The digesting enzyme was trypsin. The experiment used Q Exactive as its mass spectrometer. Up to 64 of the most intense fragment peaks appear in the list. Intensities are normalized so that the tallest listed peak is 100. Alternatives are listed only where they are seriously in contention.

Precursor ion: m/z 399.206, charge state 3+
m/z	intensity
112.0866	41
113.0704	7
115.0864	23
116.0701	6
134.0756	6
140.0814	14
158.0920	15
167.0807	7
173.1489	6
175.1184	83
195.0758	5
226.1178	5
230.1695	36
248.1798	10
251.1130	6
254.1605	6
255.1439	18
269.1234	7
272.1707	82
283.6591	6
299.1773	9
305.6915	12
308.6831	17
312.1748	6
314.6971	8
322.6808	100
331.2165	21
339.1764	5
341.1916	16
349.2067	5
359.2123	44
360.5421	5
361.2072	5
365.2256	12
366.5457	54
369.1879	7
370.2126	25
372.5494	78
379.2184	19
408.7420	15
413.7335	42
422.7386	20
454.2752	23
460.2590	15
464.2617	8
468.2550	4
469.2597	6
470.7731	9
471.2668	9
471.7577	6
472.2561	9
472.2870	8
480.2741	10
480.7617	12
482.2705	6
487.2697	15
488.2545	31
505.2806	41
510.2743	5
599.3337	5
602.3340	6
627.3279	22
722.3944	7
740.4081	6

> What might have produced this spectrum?
(+229.16)-EERLS(+79.97)PR
Match confidence: 0.99

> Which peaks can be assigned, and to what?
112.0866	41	immonium R-NH3
113.0704	7	?
115.0864	23	?
116.0701	6	?
134.0756	6	?
140.0814	14	?
158.0920	15	y1-NH3
167.0807	7	?
173.1489	6	?
175.1184	83	y1
195.0758	5	?
226.1178	5	?
230.1695	36	whole tag
248.1798	10	?
251.1130	6	?
254.1605	6	y2-H2O
255.1439	18	y2-NH3
269.1234	7	?
272.1707	82	y2
283.6591	6	?
299.1773	9	?
305.6915	12	y5-H3PO4++
308.6831	17	?
312.1748	6	?
314.6971	8	?
322.6808	100	b3++
331.2165	21	a1
339.1764	5	?
341.1916	16	y3-H3PO4
349.2067	5	?
359.2123	44	b1
360.5421	5	?
361.2072	5	?
365.2256	12	?
366.5457	54	precursor-H3PO4+++
369.1879	7	?
370.2126	25	?
372.5494	78	?
379.2184	19	b4++
408.7420	15	?
413.7335	42	b5-H3PO4++
422.7386	20	?
454.2752	23	y4-H3PO4
460.2590	15	a2
464.2617	8	?
468.2550	4	?
469.2597	6	?
470.7731	9	?
471.2668	9	?
471.7577	6	?
472.2561	9	?
472.2870	8	?
480.2741	10	?
480.7617	12	?
482.2705	6	?
487.2697	15	?
488.2545	31	b2
505.2806	41	?
510.2743	5	?
599.3337	5	?
602.3340	6	?
627.3279	22	b3-NH3
722.3944	7	?
740.4081	6	b4-NH3

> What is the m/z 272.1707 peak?
What appears at m/z 272.1707 is y2, namely the last 2 residues (PR), charge 1+.

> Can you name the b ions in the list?
b1, b2, b3 and b4.

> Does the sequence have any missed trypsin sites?
Count: 1. Location: after R3.

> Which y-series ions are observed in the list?
y1 and y2.